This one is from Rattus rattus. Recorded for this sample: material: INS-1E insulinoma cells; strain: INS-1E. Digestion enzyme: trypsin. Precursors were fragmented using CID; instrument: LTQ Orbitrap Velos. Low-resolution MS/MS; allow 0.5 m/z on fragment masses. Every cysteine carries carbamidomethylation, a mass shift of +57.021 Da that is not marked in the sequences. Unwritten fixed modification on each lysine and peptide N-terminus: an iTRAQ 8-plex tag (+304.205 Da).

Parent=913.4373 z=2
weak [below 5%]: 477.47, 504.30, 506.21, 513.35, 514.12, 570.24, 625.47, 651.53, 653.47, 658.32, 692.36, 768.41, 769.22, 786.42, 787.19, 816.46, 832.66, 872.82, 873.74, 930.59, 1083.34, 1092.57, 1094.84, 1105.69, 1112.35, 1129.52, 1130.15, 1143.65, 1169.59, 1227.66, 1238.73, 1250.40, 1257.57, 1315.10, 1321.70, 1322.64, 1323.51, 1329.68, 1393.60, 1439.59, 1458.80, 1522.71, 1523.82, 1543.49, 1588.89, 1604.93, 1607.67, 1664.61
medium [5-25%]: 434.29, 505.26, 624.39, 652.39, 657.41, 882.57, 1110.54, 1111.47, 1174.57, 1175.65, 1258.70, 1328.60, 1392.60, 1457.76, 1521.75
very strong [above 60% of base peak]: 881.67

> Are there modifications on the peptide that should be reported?
The answer is yes: oxidation on M5.

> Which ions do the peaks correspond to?
y(5) = 513.35, y(6) +G = 570.24, y(7) +S = 657.41, y(8) +E = 786.42, y(10) +GS = 930.59, y(12) +PM(ox) = 1174.57, y(13) +F = 1321.70, b(1) +E = 434.29, b(2) +A = 505.26, b(3) +F = 652.39, b(8) = 1169.59, y(8)-H2O = 768.41, a(3) = 624.39, b(2) isotope = 506.21, b(3) isotope = 653.47, y(7) isotope = 658.32, y(12) isotope = 1175.65, y(13) isotope = 1322.64

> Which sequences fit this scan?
{"EAFPM(ox)GSESGPPSGR": "confident, 99%"}